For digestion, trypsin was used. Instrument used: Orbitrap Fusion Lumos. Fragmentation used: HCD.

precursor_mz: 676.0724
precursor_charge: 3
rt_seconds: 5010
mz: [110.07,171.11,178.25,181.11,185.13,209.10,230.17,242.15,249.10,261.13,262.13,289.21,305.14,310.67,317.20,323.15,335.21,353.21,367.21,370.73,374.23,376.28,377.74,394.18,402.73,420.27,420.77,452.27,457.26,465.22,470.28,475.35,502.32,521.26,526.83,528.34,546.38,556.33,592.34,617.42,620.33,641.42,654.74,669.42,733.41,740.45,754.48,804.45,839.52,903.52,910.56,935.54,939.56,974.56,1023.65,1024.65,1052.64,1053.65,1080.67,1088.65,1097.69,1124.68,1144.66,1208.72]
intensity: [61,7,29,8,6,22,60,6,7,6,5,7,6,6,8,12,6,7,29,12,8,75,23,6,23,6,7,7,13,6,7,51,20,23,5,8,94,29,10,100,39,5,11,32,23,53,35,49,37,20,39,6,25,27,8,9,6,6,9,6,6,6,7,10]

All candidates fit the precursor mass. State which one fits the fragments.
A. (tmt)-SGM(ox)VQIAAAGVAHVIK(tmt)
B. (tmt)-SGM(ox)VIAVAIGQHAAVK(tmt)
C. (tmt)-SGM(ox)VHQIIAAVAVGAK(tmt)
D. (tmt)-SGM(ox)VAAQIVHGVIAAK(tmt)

It's B: (tmt)-SGM(ox)VIAVAIGQHAAVK(tmt).

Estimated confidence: 99%
Matched peaks:
immonium H	110.07
internal-AV	171.11
internal-HA-CO	181.11
internal-IA	185.13
internal-HA	209.10
tag ion	230.17
internal-AVA	242.15
a1	289.21
b1	317.20
internal-GQH	323.15
b2	374.23
y1	376.28
y5^2+	377.74
internal-GQHA	394.18
b3-CH4SO	457.26
y7^2+	470.28
y2	475.35
b3	521.26
y8^2+	526.83
y3	546.38
b4-CH4SO	556.33
a4	592.34
y4	617.42
b4	620.33
p-CH4SO^3+	654.74
b5-CH4SO	669.42
b5	733.41
b6-CH4SO	740.45
y5	754.48
b6	804.45
b7-CH4SO	839.52
b7	903.52
b8-CH4SO	910.56
y7	939.56
b8	974.56
b9-CH4SO	1023.65
b9-CH4SO 13C	1024.65
y8	1052.64
y8 13C	1053.65
b10-CH4SO	1080.67
b10	1144.66
b11-CH4SO	1208.72